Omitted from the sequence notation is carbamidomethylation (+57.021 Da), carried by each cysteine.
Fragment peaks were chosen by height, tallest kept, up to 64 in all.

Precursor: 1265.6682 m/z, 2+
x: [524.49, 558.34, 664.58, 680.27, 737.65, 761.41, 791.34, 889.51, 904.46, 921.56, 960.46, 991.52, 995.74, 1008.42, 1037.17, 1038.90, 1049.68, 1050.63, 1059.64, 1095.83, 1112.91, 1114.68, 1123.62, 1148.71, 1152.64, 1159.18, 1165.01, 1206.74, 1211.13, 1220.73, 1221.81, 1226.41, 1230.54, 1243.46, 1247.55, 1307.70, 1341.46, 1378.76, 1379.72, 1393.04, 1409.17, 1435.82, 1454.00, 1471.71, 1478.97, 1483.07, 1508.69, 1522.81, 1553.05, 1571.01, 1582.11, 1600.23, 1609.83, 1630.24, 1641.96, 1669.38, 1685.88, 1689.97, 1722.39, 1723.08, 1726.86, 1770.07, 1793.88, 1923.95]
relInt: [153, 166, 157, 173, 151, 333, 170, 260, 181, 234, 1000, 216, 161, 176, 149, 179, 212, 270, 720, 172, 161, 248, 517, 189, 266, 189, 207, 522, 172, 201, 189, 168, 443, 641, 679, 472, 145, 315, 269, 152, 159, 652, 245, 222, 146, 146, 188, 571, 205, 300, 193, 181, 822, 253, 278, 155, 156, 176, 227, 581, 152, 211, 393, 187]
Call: NVAPLELALSSGATFVAQGFSSDIK[Label:13C(6)15N(2)] [confident, 99%]
PTMs: a heavy SILAC label on K25; Monoisotopic mass: 2529.3206 Da; Bond coverage: 14 of 24; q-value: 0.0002; Source protein: Pyruvate ferredoxin oxidoreductase, beta subunit (porB, A0A0H3KCH0); Residues: 151-175; Taxon: Staphylococcus aureus; Measured neutral mass: 2529.322 Da
Assignments: y7 = 761.41; y8 = 889.51; b9 = 921.56; y9 = 960.46; b10-NH3 = 991.52; y10 = 1059.64; y22++ = 1123.62; b12 = 1152.64; y23++ = 1159.18; y11 = 1206.74; y12 = 1307.70; y13 = 1378.76; y13 13C = 1379.72; y14 = 1435.82; b15 = 1471.71; y15 = 1522.81; b16 = 1571.01; y16 = 1609.83; b17 = 1641.96; y17 = 1723.08; b18 = 1770.07; y18 = 1793.88

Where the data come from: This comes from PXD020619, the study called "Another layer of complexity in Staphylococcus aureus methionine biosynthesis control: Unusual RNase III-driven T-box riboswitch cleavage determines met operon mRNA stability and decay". The biological source of the sample is Staphylococcus aureus subsp. aureus str. Newman. Recorded for this sample: strain: Newman; material: cells; medium: chemically defined medium without methionine; treatment: methionine addition after methionine deprivation; dose: 10 mM methionine. Peptides were produced with trypsin as the protease. Fragment m/z values are accurate only to about 0.5.